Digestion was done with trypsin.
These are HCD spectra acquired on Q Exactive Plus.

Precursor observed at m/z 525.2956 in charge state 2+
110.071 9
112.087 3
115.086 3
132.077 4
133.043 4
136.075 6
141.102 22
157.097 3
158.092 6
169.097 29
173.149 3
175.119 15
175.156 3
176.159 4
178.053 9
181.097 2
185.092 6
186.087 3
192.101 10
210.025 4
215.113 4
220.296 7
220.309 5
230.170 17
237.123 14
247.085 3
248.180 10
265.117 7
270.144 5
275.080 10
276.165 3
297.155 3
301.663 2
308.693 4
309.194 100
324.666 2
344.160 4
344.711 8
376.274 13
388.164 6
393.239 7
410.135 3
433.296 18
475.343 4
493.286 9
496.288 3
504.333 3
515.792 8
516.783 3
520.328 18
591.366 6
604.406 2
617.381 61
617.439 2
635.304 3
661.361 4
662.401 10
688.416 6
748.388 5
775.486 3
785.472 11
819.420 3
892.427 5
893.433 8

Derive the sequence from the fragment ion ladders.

Taking the precursor at m/z 525.2956 with its charge of 2+, we get a neutral mass of 1048.577 Da.

Stepping through the y ions from the C-terminus, beginning from water plus a proton (19.018):
y1 376.274: +357.256 = K(+229.16)
y2 433.296: +57.022 = G
y3 520.328: +87.032 = S
y4 617.381: +97.053 = P
y5 688.416: +71.035 = A
y6 785.472: +97.056 = P
Whole peptide (MH+) minus the last y ion: 264.11 = possibly T + Y (order not shown)

Sequence with mass gaps: [264.11]PAPSGK[TMT6plex].

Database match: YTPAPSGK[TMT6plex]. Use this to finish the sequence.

The gap of 264.11 is YT, calculated 264.111.
Total: 1048.576 Da calculated, 1048.577 Da from the precursor.

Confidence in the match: 99%
Peak labels:
ion	m/z
immonium Y	136.08
int(PA-CO)	141.10
int(PS-CO)	157.10
int(PA)	169.10
int(PS)	185.09
whole tag	230.17
a2	237.12
b2	265.12
int(TPA)	270.14
y4^2+	309.19
b3-H2O	344.16
y5^2+	344.71
y1	376.27
y6^2+	393.24
y2	433.30
precursor-NH3^2+	516.78
y3	520.33
y4	617.38
y5	688.42
y6	785.47